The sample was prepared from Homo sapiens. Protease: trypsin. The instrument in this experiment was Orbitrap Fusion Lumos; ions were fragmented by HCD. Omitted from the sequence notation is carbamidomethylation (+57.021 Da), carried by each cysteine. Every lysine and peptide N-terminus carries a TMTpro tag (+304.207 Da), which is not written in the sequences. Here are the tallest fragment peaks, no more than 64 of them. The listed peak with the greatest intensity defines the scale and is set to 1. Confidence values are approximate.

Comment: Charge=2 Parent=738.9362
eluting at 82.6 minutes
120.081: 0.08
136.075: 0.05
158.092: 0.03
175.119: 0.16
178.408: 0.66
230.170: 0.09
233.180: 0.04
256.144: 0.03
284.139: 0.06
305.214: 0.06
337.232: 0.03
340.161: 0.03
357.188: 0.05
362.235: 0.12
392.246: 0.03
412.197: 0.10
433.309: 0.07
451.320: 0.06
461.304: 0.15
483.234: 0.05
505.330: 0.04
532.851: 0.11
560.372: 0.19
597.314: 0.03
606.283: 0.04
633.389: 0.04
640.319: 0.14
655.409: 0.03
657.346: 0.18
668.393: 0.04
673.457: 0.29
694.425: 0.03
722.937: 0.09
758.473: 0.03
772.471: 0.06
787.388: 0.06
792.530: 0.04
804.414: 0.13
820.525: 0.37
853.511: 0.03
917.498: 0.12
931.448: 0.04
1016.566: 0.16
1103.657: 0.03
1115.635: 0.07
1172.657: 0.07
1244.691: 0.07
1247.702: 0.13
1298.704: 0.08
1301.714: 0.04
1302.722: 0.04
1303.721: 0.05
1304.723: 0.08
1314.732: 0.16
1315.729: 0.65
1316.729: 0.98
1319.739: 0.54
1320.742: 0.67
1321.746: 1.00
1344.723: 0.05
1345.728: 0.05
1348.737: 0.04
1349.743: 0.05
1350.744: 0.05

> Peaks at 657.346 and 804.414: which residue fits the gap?
Gap of 147.068 observed, consistent with residue mass 147.068 for phenylalanine (F).

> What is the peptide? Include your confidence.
{"GVVLFPWQAR": 0.99}

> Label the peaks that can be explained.
175.12 (y1), 657.35 (y5), 804.41 (y6), 917.50 (y7), 1016.57 (y8), 1115.64 (y9), 362.24 (b1), 461.30 (b2), 560.37 (b3), 673.46 (b4), 820.53 (b5), 1103.66 (b7), 158.09 (y1-NH3), 357.19 (y3-NH3), 640.32 (y5-NH3), 787.39 (y6-NH3), 433.31 (a2), 792.53 (a5), 412.20 (internal-PWQ), 483.23 (internal-PWQA), 120.08 (imm. F), 305.21 (intact tag)